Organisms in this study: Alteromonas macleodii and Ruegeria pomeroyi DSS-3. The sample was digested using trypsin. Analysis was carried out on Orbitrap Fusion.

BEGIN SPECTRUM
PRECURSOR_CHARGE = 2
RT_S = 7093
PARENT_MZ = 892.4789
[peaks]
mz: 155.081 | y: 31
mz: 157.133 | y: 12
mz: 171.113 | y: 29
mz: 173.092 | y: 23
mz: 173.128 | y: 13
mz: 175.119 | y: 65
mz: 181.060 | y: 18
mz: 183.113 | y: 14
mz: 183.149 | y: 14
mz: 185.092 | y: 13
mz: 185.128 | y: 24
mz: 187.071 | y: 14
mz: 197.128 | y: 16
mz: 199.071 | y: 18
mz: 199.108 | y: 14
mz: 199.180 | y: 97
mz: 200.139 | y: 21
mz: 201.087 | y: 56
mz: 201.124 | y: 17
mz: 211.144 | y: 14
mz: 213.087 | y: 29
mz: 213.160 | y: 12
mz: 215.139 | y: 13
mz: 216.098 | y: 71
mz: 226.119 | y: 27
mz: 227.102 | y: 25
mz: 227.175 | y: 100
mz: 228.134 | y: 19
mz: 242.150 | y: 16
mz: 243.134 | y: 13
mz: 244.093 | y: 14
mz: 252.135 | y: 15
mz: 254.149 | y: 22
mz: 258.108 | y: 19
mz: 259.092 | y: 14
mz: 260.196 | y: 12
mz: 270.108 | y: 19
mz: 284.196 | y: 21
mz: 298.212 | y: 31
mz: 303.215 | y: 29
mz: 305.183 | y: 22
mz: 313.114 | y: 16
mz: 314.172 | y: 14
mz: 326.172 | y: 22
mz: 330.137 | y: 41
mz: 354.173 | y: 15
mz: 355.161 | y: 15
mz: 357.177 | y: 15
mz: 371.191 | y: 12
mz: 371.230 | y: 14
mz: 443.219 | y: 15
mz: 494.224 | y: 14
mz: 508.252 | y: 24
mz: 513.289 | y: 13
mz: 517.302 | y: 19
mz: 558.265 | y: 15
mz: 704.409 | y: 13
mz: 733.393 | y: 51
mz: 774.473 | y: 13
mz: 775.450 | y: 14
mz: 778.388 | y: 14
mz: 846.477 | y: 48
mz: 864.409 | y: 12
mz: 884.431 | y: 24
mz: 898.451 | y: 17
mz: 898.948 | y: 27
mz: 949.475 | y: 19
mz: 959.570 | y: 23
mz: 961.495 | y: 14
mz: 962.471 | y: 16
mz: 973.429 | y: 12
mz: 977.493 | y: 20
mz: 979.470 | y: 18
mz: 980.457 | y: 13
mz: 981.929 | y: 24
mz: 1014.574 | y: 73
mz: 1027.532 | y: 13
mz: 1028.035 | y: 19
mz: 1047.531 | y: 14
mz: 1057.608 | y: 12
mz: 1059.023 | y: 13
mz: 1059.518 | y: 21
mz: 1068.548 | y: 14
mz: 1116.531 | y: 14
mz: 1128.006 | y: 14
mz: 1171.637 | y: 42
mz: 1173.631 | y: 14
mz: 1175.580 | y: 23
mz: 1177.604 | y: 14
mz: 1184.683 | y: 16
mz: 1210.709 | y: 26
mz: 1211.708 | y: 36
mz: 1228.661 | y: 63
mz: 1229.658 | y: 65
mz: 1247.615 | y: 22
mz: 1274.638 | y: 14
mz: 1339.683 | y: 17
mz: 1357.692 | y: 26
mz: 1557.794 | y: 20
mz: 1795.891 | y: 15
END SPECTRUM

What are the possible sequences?
1. LLAEEGPDILCLQEIK, 99%

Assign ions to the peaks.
{"260.196": "y2 +IK", "517.302": "y4 +QE", "733.393": "y6 +CL", "846.477": "y7 +L", "959.570": "y8 +I", "1171.637": "y10 +PD", "1228.661": "y11 +G", "1357.692": "y12 +E", "1557.794": "y14 +AE", "227.175": "b2 +LL", "298.212": "b3 +A", "371.230": "y3-H2O", "1339.683": "y12-H2O", "199.180": "a2", "270.108": "internal GPD", "314.172": "internal LAE", "326.172": "internal PDI", "371.191": "internal LQE", "1229.658": "y11 iso1"}

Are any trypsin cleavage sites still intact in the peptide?
None were missed.

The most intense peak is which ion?
The identity of the m/z 227.175 peak is b2: the first 2 residues (LL), charge 1+.